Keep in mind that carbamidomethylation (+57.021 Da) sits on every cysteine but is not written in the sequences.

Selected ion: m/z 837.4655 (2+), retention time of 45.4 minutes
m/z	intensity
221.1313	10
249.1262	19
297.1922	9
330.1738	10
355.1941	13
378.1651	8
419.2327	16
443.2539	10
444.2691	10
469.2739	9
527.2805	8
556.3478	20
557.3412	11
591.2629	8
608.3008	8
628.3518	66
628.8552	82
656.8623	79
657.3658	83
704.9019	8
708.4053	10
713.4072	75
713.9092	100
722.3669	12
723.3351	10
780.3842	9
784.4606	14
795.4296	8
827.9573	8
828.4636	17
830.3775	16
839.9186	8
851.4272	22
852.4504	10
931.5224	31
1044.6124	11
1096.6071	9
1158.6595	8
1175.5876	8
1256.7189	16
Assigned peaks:
221.1313  a2+
249.1262  b2+
355.1941  y3-NH3+
419.2327  b4+
443.2539  y4+
556.3478  y5+
628.3518  y12++
628.8552  y12++ M+1
656.8623  y13++
657.3658  y13++ M+1
704.9019  y14-NH3++
713.4072  y14++
713.9092  y14++ M+1
784.4606  y7+
828.4636  parent-H2O++
931.5224  y8+
1044.6124  y9+
1158.6595  y11+
Suggested sequence: TFIGPGGLFDILAQPK (very strong, 99%)
Chemical formula: C80H124N18O21 | Error: -1.4 ppm | Explained intensity: 74% | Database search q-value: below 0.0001 | Order not fixed by the main ion series: T1-F2, D10-I11, A13-K16

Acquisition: Sample origin: Flavobacterium sp. F52. Sample details: strain: DSM2064 (UW101); material: whole cells; medium: minimal A medium with xyloglucan. Digest: trypsin. Spectra were acquired on Orbitrap Fusion.